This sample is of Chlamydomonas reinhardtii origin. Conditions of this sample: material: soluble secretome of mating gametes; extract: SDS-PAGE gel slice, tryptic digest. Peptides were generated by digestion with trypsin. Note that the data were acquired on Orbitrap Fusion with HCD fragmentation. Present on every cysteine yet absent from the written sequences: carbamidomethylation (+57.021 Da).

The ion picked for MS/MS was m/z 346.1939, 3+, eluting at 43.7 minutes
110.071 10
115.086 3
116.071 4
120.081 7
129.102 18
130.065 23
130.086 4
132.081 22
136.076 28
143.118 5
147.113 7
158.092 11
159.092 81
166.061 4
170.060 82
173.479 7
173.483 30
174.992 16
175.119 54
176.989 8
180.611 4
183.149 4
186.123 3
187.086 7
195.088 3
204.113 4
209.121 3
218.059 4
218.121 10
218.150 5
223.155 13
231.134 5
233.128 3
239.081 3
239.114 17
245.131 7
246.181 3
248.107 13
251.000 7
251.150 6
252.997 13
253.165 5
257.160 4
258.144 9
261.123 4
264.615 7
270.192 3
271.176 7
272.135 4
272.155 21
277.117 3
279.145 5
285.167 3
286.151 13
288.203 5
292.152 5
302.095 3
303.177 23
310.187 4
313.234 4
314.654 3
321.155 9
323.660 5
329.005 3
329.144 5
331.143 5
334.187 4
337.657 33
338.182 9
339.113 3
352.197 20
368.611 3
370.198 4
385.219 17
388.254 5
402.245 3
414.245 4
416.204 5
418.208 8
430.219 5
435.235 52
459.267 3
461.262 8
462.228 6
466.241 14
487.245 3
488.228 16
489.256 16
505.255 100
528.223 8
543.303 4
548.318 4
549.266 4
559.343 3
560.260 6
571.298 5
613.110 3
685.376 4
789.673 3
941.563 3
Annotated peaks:
- 175.119: y1
- 338.182: y2
- 435.235: y3
- 218.121: y3++
- 548.318: y4
- 685.376: y5
- 239.114: b2
- 352.197: b3
- 489.256: b4
- 245.131: b4++
- 158.092: y1-NH3
- 321.155: y2-NH3
- 418.208: y3-NH3
- 334.187: b3-H2O
- 461.262: a4
- 110.071: Imm-H
- 136.076: Imm-Y
Rank 1: THIHIPYR (99%)
Elemental formula: C48H73N15O11
Monoisotopic mass: 1035.5614 Da
Precursor mass error: -1.5 ppm
Bonds covered: 6 of 7
Stretches of unproven order: T1-H2